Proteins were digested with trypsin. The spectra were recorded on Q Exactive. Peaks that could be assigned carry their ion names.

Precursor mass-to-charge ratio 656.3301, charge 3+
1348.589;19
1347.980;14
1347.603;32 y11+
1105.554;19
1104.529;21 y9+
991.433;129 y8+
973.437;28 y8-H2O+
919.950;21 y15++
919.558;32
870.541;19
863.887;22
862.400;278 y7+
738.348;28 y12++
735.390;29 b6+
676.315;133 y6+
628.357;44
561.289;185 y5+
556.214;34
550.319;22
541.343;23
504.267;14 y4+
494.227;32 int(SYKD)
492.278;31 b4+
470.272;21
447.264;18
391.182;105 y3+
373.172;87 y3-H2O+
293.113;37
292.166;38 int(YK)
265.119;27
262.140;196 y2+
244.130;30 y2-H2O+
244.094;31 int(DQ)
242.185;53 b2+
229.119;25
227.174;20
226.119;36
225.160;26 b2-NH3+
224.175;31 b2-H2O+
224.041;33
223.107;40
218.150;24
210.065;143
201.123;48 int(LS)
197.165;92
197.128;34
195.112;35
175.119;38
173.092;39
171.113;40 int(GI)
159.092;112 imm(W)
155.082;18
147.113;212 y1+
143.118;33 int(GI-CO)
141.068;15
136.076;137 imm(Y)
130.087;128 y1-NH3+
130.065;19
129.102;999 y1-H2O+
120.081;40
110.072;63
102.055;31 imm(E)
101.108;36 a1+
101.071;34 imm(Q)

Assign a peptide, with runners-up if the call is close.
KLSYKDQLEWDGIEDK - 99%

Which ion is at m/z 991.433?
The ion y8+ gives the peak at m/z 991.433; it corresponds to the last 8 residues (EWDGIEDK), charge 1+.

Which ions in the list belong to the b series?
b2, b4 and b6.